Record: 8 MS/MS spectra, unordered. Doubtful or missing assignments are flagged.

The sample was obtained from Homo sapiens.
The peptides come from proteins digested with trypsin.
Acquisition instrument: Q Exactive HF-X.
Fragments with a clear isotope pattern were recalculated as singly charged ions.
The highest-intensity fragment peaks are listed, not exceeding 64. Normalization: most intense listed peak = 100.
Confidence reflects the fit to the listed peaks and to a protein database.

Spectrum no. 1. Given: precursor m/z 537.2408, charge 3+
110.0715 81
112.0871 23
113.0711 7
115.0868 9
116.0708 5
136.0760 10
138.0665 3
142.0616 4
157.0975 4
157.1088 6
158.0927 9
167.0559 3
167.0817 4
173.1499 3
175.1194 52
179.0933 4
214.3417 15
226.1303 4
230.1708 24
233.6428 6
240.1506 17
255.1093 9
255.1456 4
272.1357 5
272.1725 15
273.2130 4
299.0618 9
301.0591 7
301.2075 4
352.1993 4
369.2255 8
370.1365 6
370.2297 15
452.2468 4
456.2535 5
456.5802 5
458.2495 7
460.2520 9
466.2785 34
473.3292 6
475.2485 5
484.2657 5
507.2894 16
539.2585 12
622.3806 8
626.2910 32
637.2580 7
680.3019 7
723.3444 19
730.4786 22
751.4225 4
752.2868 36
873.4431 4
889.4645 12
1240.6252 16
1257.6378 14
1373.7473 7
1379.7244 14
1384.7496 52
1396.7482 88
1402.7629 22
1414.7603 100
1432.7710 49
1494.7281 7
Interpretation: (tmt)-AS(ph)HSS(ph)ERPPPR
Probability correct: 70%
Other contenders: (tmt)-AS(ph)HS(ph)SERPPPR 25%; (tmt)-ASHS(ph)S(ph)ERPPPR 5%
Protein: Protein transport protein Sec16A (SEC16A, O15027)
Fragment assignments under the best match:
110.0715 81 imm. H
112.0871 23 imm. R-NH3
113.0711 7 unknown
115.0868 9 unknown
116.0708 5 unknown
136.0760 10 unknown
138.0665 3 unknown
142.0616 4 unknown
157.0975 4 unknown
157.1088 6 y1-H2O
158.0927 9 y1-NH3
167.0559 3 unknown
167.0817 4 unknown
173.1499 3 unknown
175.1194 52 y1
179.0933 4 unknown
214.3417 15 unknown
226.1303 4 unknown
230.1708 24 intact tag
233.6428 6 y4++
240.1506 17 unknown
255.1093 9 unknown
255.1456 4 y2-NH3
272.1357 5 unknown
272.1725 15 y2
273.2130 4 a1
299.0618 9 unknown
301.0591 7 unknown
301.2075 4 b1
352.1993 4 y3-NH3
369.2255 8 y3
370.1365 6 unknown
370.2297 15 b2-H3PO4
452.2468 4 unknown
456.2535 5 unknown
456.5802 5 unknown
458.2495 7 unknown
460.2520 9 unknown
466.2785 34 y4
473.3292 6 unknown
475.2485 5 unknown
484.2657 5 unknown
507.2894 16 b3-H3PO4
539.2585 12 unknown
622.3806 8 y5
626.2910 32 unknown
637.2580 7 unknown
680.3019 7 unknown
723.3444 19 unknown
730.4786 22 unknown
751.4225 4 y6
752.2868 36 unknown
873.4431 4 unknown
889.4645 12 unknown
1240.6252 16 unknown
1257.6378 14 unknown
1373.7473 7 unknown
1379.7244 14 unknown
1384.7496 52 unknown
1396.7482 88 unknown
1402.7629 22 unknown
1414.7603 100 unknown
1432.7710 49 unknown
1494.7281 7 unknown

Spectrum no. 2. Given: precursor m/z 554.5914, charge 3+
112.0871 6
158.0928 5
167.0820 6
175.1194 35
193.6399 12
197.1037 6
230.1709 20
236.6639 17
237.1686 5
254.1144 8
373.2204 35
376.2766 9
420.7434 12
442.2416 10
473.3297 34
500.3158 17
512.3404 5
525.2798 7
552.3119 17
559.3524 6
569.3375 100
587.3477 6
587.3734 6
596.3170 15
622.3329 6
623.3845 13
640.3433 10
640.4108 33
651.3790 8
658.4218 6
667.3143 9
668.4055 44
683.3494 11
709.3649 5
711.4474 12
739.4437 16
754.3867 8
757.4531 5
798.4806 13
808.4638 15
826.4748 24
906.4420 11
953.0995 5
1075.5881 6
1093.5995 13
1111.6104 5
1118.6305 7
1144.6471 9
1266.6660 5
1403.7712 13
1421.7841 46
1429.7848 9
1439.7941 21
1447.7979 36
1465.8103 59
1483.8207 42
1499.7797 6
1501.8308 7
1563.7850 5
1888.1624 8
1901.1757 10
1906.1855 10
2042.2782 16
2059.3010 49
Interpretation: (tmt)-RNSVAS(ph)PTS(ph)PTR
Probability correct: 70%
Other contenders: (tmt)-RNS(ph)VASPTS(ph)PTR 20%; (tmt)-RNSVAS(ph)PT(ph)SPTR 5%
Protein: Coiled-coil domain-containing protein 120 (CCDC120, Q96HB5)
Fragment assignments under the best match:
112.0871 6 imm. R-NH3
158.0928 5 y1-NH3
167.0820 6 unknown
175.1194 35 y1
193.6399 12 b1++
197.1037 6 unknown
230.1709 20 intact tag
236.6639 17 unknown
237.1686 5 unknown
254.1144 8 unknown
373.2204 35 y3
376.2766 9 unknown
420.7434 12 unknown
442.2416 10 y4-H3PO4
473.3297 34 unknown
500.3158 17 b2
512.3404 5 unknown
525.2798 7 unknown
552.3119 17 unknown
559.3524 6 a3
569.3375 100 b3-H2O
587.3477 6 b3
587.3734 6 unknown
596.3170 15 unknown
622.3329 6 unknown
623.3845 13 unknown
640.3433 10 y6-H3PO4
640.4108 33 unknown
651.3790 8 unknown
658.4218 6 unknown
667.3143 9 unknown
668.4055 44 b4-H2O
683.3494 11 unknown
709.3649 5 unknown
711.4474 12 unknown
739.4437 16 b5-H2O
754.3867 8 unknown
757.4531 5 b5
798.4806 13 unknown
808.4638 15 unknown
826.4748 24 b6-H3PO4
906.4420 11 b6-H2O
953.0995 5 unknown
1075.5881 6 unknown
1093.5995 13 unknown
1111.6104 5 unknown
1118.6305 7 unknown
1144.6471 9 unknown
1266.6660 5 unknown
1403.7712 13 unknown
1421.7841 46 unknown
1429.7848 9 unknown
1439.7941 21 unknown
1447.7979 36 unknown
1465.8103 59 unknown
1483.8207 42 unknown
1499.7797 6 unknown
1501.8308 7 unknown
1563.7850 5 unknown
1888.1624 8 unknown
1901.1757 10 unknown
1906.1855 10 unknown
2042.2782 16 unknown
2059.3010 49 unknown

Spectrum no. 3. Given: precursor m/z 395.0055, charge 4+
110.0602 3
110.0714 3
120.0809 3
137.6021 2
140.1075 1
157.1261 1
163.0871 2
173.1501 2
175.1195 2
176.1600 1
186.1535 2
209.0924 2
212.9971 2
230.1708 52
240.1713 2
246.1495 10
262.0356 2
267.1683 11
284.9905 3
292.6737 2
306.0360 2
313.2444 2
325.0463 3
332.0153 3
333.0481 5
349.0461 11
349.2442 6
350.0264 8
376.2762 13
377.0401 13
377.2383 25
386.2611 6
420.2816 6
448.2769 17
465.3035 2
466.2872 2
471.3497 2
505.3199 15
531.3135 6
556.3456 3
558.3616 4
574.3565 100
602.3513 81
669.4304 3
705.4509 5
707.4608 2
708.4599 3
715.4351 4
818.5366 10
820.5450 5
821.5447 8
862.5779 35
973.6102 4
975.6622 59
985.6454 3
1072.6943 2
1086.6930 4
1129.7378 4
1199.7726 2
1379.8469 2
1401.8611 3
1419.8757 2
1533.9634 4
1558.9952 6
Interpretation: (tmt)-RSLEK(tmt)EK(tmt)
Probability correct: 30%
Other contenders: (tmt)-ERLSK(tmt)EK(tmt) 5%; (tmt)-ERSLK(tmt)EK(tmt) 5%; something else 60%
Fragment assignments under the best match:
110.0602 3 unknown
110.0714 3 unknown
120.0809 3 unknown
137.6021 2 unknown
140.1075 1 unknown
157.1261 1 unknown
163.0871 2 unknown
173.1501 2 unknown
175.1195 2 unknown
176.1600 1 unknown
186.1535 2 unknown
209.0924 2 unknown
212.9971 2 unknown
230.1708 52 intact tag
240.1713 2 unknown
246.1495 10 unknown
262.0356 2 unknown
267.1683 11 unknown
284.9905 3 unknown
292.6737 2 unknown
306.0360 2 unknown
313.2444 2 unknown
325.0463 3 unknown
332.0153 3 unknown
333.0481 5 unknown
349.0461 11 unknown
349.2442 6 unknown
350.0264 8 unknown
376.2762 13 y1
377.0401 13 unknown
377.2383 25 unknown
386.2611 6 unknown
420.2816 6 unknown
448.2769 17 unknown
465.3035 2 unknown
466.2872 2 unknown
471.3497 2 unknown
505.3199 15 y2
531.3135 6 unknown
556.3456 3 unknown
558.3616 4 unknown
574.3565 100 unknown
602.3513 81 unknown
669.4304 3 unknown
705.4509 5 unknown
707.4608 2 unknown
708.4599 3 unknown
715.4351 4 b4
818.5366 10 unknown
820.5450 5 unknown
821.5447 8 unknown
862.5779 35 y3
973.6102 4 y4-H2O
975.6622 59 unknown
985.6454 3 unknown
1072.6943 2 b5
1086.6930 4 y5-H2O
1129.7378 4 unknown
1199.7726 2 unknown
1379.8469 2 unknown
1401.8611 3 unknown
1419.8757 2 unknown
1533.9634 4 unknown
1558.9952 6 unknown

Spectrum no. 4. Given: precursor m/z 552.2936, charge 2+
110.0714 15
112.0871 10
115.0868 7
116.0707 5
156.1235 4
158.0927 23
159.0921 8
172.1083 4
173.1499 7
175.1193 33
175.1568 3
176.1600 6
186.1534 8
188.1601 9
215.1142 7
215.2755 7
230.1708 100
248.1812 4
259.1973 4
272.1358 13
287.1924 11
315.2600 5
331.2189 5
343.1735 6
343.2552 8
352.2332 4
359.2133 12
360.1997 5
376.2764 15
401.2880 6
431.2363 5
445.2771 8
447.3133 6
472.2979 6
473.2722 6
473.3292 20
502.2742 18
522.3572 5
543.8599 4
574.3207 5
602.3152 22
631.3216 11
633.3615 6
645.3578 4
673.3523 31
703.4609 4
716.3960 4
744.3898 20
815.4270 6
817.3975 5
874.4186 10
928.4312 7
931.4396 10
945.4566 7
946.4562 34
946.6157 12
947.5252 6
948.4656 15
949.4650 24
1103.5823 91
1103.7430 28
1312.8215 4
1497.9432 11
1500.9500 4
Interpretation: (tmt)-GWEAAAGGR
Probability correct: 98%
Other contenders: none close
Calculated monoisotopic mass: 1102.5722 Da
Intensity explained: 56%
Protein: Isoform 3 of Homeobox protein Nkx-2.1 (NKX2-1, P43699-3)
Fragment assignments:
110.0714 15 unknown
112.0871 10 imm. R-NH3
115.0868 7 unknown
116.0707 5 unknown
156.1235 4 unknown
158.0927 23 y1-NH3
159.0921 8 imm. W
172.1083 4 unknown
173.1499 7 unknown
175.1193 33 y1
175.1568 3 unknown
176.1600 6 unknown
186.1534 8 unknown
188.1601 9 unknown
215.1142 7 y2-NH3
215.2755 7 unknown
230.1708 100 intact tag
248.1812 4 unknown
259.1973 4 a1
272.1358 13 y3-NH3
287.1924 11 b1
315.2600 5 unknown
331.2189 5 unknown
343.1735 6 y4-NH3
343.2552 8 unknown
352.2332 4 unknown
359.2133 12 unknown
360.1997 5 y4
376.2764 15 unknown
401.2880 6 unknown
431.2363 5 y5
445.2771 8 a2
447.3133 6 unknown
472.2979 6 unknown
473.2722 6 b2
473.3292 20 unknown
502.2742 18 y6
522.3572 5 unknown
543.8599 4 unknown
574.3207 5 a3
602.3152 22 b3
631.3216 11 y7
633.3615 6 unknown
645.3578 4 a4
673.3523 31 b4
703.4609 4 unknown
716.3960 4 a5
744.3898 20 b5
815.4270 6 b6
817.3975 5 y8
874.4186 10 unknown
928.4312 7 unknown
931.4396 10 unknown
945.4566 7 unknown
946.4562 34 unknown
946.6157 12 unknown
947.5252 6 unknown
948.4656 15 unknown
949.4650 24 unknown
1103.5823 91 precursor
1103.7430 28 unknown
1312.8215 4 unknown
1497.9432 11 unknown
1500.9500 4 unknown

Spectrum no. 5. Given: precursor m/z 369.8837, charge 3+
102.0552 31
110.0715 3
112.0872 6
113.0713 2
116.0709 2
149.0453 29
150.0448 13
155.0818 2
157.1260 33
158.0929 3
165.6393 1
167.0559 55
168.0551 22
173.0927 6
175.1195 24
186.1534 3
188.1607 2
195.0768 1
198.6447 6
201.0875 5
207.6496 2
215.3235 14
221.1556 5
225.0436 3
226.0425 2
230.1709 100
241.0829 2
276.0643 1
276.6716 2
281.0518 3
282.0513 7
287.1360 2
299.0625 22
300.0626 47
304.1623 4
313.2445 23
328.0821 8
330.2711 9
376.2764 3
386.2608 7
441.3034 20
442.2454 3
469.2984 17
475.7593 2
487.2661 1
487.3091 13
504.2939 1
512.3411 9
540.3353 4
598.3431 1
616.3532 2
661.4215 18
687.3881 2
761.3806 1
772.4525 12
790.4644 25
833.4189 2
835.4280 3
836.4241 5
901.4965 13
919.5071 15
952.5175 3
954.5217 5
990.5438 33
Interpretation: no reliable match

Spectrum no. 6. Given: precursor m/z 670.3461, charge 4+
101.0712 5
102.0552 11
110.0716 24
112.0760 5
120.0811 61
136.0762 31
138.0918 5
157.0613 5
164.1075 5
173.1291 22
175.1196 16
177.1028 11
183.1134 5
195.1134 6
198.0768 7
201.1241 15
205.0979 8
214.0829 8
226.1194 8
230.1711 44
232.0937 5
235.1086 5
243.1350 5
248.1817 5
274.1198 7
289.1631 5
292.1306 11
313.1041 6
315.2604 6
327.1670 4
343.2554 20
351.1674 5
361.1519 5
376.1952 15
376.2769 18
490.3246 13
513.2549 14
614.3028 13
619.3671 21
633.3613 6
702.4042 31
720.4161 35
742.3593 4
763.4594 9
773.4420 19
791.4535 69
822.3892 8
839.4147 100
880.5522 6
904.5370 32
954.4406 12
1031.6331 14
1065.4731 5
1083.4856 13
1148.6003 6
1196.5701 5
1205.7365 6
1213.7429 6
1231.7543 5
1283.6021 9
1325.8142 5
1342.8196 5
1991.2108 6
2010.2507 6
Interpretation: no confident match

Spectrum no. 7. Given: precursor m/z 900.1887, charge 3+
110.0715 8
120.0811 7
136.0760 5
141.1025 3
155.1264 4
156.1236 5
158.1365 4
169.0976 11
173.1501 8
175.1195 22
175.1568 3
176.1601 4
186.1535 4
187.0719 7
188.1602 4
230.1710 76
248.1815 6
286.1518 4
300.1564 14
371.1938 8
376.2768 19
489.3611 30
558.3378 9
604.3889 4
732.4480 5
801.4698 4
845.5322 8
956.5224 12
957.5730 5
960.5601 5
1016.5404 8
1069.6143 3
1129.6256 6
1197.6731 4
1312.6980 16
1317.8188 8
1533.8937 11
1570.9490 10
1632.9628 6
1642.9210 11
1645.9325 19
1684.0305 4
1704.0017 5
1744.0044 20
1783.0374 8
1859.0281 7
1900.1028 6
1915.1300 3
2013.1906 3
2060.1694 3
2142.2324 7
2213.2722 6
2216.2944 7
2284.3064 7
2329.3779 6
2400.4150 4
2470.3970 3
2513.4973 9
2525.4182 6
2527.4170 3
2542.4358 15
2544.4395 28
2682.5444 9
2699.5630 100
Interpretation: (tmt)-IGENREK(tmt)AAAASVPNADGLK(tmt)
Probability correct: 70%
Other contenders: something else 30%
Fragment assignments:
110.0715 8 unknown
120.0811 7 unknown
136.0760 5 unknown
141.1025 3 unknown
155.1264 4 unknown
156.1236 5 unknown
158.1365 4 unknown
169.0976 11 unknown
173.1501 8 unknown
175.1195 22 unknown
175.1568 3 unknown
176.1601 4 unknown
186.1535 4 unknown
187.0719 7 unknown
188.1602 4 unknown
230.1710 76 intact tag
248.1815 6 unknown
286.1518 4 unknown
300.1564 14 unknown
371.1938 8 unknown
376.2768 19 y1
489.3611 30 y2
558.3378 9 unknown
604.3889 4 unknown
732.4480 5 y5
801.4698 4 unknown
845.5322 8 unknown
956.5224 12 unknown
957.5730 5 unknown
960.5601 5 unknown
1016.5404 8 unknown
1069.6143 3 unknown
1129.6256 6 unknown
1197.6731 4 unknown
1312.6980 16 unknown
1317.8188 8 unknown
1533.8937 11 unknown
1570.9490 10 unknown
1632.9628 6 unknown
1642.9210 11 unknown
1645.9325 19 unknown
1684.0305 4 unknown
1704.0017 5 unknown
1744.0044 20 unknown
1783.0374 8 unknown
1859.0281 7 unknown
1900.1028 6 y15
1915.1300 3 unknown
2013.1906 3 unknown
2060.1694 3 unknown
2142.2324 7 unknown
2213.2722 6 unknown
2216.2944 7 unknown
2284.3064 7 unknown
2329.3779 6 unknown
2400.4150 4 unknown
2470.3970 3 unknown
2513.4973 9 unknown
2525.4182 6 unknown
2527.4170 3 unknown
2542.4358 15 unknown
2544.4395 28 unknown
2682.5444 9 unknown
2699.5630 100 unknown

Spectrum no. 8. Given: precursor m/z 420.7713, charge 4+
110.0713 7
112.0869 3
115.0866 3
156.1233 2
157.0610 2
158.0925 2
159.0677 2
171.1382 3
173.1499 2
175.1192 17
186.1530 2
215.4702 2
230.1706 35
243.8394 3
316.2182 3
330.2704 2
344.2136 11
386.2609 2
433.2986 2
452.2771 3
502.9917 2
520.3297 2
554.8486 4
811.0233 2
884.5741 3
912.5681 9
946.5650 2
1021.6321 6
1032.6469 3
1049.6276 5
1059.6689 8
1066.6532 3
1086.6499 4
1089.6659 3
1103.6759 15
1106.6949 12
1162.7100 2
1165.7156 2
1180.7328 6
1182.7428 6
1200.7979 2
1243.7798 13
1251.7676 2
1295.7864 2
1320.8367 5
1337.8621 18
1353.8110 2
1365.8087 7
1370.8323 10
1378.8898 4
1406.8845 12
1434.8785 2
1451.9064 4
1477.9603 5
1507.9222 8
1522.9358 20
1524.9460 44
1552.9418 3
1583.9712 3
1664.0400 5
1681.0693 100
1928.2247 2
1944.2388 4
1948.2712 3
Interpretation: (tmt)-NPGGK(tmt)HK(tmt)VR
Probability correct: 80%
Other contenders: something else 20%
Fragment assignments:
110.0713 7 imm. H
112.0869 3 imm. R-NH3
115.0866 3 unknown
156.1233 2 unknown
157.0610 2 unknown
158.0925 2 y1-NH3
159.0677 2 unknown
171.1382 3 unknown
173.1499 2 unknown
175.1192 17 y1
186.1530 2 unknown
215.4702 2 unknown
230.1706 35 intact tag
243.8394 3 unknown
316.2182 3 a1
330.2704 2 unknown
344.2136 11 b1
386.2609 2 unknown
433.2986 2 unknown
452.2771 3 unknown
502.9917 2 unknown
520.3297 2 unknown
554.8486 4 unknown
811.0233 2 unknown
884.5741 3 a5
912.5681 9 b5
946.5650 2 unknown
1021.6321 6 a6
1032.6469 3 unknown
1049.6276 5 b6
1059.6689 8 unknown
1066.6532 3 unknown
1086.6499 4 unknown
1089.6659 3 unknown
1103.6759 15 unknown
1106.6949 12 unknown
1162.7100 2 unknown
1165.7156 2 unknown
1180.7328 6 unknown
1182.7428 6 unknown
1200.7979 2 unknown
1243.7798 13 unknown
1251.7676 2 unknown
1295.7864 2 unknown
1320.8367 5 unknown
1337.8621 18 unknown
1353.8110 2 unknown
1365.8087 7 unknown
1370.8323 10 unknown
1378.8898 4 a7
1406.8845 12 b7
1434.8785 2 unknown
1451.9064 4 unknown
1477.9603 5 unknown
1507.9222 8 unknown
1522.9358 20 unknown
1524.9460 44 unknown
1552.9418 3 unknown
1583.9712 3 unknown
1664.0400 5 unknown
1681.0693 100 unknown
1928.2247 2 unknown
1944.2388 4 unknown
1948.2712 3 unknown